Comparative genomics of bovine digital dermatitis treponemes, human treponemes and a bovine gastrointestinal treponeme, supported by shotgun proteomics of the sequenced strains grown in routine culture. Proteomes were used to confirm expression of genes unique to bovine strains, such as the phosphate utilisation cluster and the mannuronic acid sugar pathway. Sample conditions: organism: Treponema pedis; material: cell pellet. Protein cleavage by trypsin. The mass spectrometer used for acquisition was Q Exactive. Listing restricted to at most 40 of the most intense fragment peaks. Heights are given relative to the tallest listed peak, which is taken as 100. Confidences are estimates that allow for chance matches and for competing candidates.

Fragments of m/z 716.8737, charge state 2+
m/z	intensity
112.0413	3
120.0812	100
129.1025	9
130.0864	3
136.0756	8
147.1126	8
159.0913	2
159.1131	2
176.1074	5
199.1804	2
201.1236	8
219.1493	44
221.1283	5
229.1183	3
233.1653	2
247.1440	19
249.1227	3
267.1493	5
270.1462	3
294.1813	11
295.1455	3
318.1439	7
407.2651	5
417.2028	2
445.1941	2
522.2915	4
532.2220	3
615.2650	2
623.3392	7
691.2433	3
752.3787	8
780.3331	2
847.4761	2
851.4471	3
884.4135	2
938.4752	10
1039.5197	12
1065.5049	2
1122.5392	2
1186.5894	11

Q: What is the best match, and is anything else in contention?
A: VFFTSVETDIFK (0.99)

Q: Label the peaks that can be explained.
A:
ion	m/z
F immonium	120.0812
a2	219.1493
b2	247.1440
y9	1039.5197
y2	294.1813
y10	1186.5894
y8	938.4752
y1-H2O	129.1025
y1	147.1126
y6	752.3787
int. VE-CO	201.1236
y5	623.3392
int. FF-CO	267.1493
int. FT-CO	221.1283
y3	407.2651
y4	522.2915
int. VE	229.1183
y1-NH3	130.0864
int. FF	295.1455
int. FT	249.1227
y7	851.4471
int. VETD	445.1941

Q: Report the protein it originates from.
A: rRNA (Guanine-N(2)-)-methyltransferase (TPE_0636, S5ZKQ5, Treponema pedis), residues 35 to 46.

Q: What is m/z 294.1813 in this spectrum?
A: It is y2 at m/z 294.1813: the last 2 residues (FK), charge 1+.

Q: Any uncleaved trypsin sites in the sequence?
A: Missed cleavages: none.

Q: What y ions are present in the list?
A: y1, y2, y3, y4, y5, y6, y7, y8, y9 and y10.